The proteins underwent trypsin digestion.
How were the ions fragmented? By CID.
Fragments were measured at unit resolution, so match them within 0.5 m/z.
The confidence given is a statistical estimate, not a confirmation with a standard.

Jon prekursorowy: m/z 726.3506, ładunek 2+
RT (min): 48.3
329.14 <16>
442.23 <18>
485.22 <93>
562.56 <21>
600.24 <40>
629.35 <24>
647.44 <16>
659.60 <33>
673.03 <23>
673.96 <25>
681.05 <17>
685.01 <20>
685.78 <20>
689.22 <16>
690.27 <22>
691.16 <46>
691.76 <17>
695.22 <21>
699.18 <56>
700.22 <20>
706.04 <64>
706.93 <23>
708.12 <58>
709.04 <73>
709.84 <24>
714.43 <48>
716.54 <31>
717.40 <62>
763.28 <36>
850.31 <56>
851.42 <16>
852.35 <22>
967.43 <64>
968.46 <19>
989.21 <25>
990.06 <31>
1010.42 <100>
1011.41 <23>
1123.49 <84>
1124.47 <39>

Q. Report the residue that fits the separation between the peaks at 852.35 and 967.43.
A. Subtraction gives 115.08, which matches the residue mass of aspartate (D) (115.03).

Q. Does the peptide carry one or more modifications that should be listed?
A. Yes. On the peptide: carbamidomethylation on C6.

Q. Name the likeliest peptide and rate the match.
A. SAGILC[+57.0215]SYDPNVR (firm, 99%)

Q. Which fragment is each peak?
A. b4 = 329.14, b5 = 442.23, y4 = 485.22, y9++ = 562.56, y5 = 600.24, y11++ = 647.44, y12-H2O++ = 673.96, b7 = 689.22, prec-H2O++ = 717.40, y6 = 763.28, y7 = 850.31, y7 isotope = 851.42, b8 = 852.35, b9 = 967.43, b9 isotope = 968.46, y8 = 1010.42, y8 isotope = 1011.41, y9 = 1123.49, y9 isotope = 1124.47

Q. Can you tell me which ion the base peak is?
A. m/z 1010.42: y8, the last 8 residues (CSYDPNVR), charge 1+.

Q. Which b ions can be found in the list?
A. b4, b5, b7, b8 and b9.